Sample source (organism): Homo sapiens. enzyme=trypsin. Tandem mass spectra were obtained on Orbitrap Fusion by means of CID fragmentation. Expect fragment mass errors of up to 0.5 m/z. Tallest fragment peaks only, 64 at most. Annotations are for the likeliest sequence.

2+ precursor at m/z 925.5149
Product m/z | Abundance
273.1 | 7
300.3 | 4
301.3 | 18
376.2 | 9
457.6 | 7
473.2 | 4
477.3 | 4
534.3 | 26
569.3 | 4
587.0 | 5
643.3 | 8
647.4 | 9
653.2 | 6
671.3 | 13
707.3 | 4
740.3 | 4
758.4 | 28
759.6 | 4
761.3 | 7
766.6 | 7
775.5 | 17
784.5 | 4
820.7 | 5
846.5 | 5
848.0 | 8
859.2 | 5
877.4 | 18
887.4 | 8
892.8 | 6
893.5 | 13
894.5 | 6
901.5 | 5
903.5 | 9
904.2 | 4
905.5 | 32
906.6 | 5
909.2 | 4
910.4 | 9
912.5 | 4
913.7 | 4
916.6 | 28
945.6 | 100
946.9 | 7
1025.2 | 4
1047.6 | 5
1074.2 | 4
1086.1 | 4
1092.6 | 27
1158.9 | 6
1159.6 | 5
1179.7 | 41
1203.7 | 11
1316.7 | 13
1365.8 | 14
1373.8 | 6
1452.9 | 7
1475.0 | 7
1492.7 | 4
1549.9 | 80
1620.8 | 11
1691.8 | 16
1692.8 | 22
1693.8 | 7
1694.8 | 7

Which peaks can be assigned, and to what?
945.6 [y7], 1549.9 [y12], 1179.7 [y9], 905.5 [b6], 916.6 [parent-H2O(2+)], 758.4 [b5], 1092.6 [y8], 534.3 [y3], 877.4 [a6], 301.3 [b1], 775.5 [y12(2+)], 1365.8 [y10], 671.3 [b4], 1316.7 [b10], 1203.7 [b9], 647.4 [y4], 376.2 [y1], 643.3 [a4], 887.4 [b6-H2O], 273.1 [a1], 653.2 [b4-H2O], 1373.8 [b11], 906.6 [b6 isotope], 740.3 [b5-H2O], 477.3 [y2]

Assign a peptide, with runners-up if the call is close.
[TMT6plex]-APSWSFPSNLGTK[TMT6plex] (prob. 99%)

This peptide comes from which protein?
Diphthine methyltransferase (DPH7, Q9BTV6), residues 351 to 363.